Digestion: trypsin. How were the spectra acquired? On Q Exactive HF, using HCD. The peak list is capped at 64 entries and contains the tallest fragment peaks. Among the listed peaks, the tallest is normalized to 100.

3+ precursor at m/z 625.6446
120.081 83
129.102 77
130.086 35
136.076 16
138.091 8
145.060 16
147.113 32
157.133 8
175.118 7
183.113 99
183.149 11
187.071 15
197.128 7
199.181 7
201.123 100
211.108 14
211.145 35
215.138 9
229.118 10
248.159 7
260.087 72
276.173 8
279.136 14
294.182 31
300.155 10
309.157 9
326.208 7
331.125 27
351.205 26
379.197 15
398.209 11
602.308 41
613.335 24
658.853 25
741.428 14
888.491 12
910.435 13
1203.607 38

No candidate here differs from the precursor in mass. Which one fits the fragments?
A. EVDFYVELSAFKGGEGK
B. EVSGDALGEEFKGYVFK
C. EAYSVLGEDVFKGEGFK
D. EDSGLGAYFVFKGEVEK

B - EVSGDALGEEFKGYVFK. The b and y ions that match come to 2 for A, 10 for B, 3 for C and 2 for D.

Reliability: 0.99
Identified fragments:
120.081 → imm(F)
129.102 → y1-H2O
130.086 → y1-NH3
136.076 → imm(Y)
145.060 → internal-SG
147.113 → y1
187.071 → internal-DA
197.128 → y3²⁺
201.123 → a2
211.108 → b2-H2O
229.118 → b2
260.087 → internal-SGD
276.173 → y2-H2O
294.182 → y2
300.155 → internal-DAL
331.125 → internal-SGDA
602.308 → y10²⁺
613.335 → y5
658.853 → y11²⁺
741.428 → y6
888.491 → y7
1203.607 → y10